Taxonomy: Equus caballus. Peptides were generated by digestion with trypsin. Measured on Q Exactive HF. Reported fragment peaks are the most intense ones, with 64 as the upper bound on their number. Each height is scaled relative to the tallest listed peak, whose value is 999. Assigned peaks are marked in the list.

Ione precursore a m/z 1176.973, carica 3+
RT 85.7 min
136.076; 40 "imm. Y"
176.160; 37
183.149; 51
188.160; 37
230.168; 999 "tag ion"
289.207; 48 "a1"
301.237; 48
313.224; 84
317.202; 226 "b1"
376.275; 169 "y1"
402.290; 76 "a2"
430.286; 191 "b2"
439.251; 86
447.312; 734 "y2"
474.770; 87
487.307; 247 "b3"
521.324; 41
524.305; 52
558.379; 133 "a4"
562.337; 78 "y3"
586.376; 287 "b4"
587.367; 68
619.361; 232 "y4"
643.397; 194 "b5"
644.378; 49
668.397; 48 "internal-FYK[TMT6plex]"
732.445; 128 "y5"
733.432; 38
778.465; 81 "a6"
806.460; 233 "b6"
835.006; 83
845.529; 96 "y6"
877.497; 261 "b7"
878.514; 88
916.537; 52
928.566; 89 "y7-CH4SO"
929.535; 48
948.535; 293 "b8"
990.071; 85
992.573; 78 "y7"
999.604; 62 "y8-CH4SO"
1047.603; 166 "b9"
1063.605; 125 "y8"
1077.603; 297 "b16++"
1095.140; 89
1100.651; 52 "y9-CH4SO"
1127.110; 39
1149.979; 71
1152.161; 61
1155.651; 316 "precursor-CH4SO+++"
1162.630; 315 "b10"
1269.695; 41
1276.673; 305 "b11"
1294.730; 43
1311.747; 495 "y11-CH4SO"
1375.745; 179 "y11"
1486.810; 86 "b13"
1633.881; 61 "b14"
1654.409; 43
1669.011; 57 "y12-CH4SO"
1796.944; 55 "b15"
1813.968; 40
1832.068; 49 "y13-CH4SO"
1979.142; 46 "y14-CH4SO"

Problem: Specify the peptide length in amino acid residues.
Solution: 27 residues in total.

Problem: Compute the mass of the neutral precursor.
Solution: Neutral mass = 3 × (m/z − 1.00728) = 3527.897 Da.

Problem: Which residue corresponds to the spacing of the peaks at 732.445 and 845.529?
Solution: They sit 113.084 apart, and that matches leucine or isoleucine (L/I) (residue mass 113.084).

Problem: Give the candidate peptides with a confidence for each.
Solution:
- [TMT6plex]-SLGVGYAAVDNPIFYK[TMT6plex]PNTAM[Oxidation]LLGDAK[TMT6plex] (almost certain)

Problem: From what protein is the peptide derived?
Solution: NAD(P) transhydrogenase, mitochondrial (NNT, A0A3Q2HMT7), residues 1087 to 1113; number of other genes with the same peptide: 1.

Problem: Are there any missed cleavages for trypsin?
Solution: No.

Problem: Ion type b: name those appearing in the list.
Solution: b1, b2, b3, b4, b5, b6, b7, b8, b9, b10, b11, b13, b14, b15 and b16.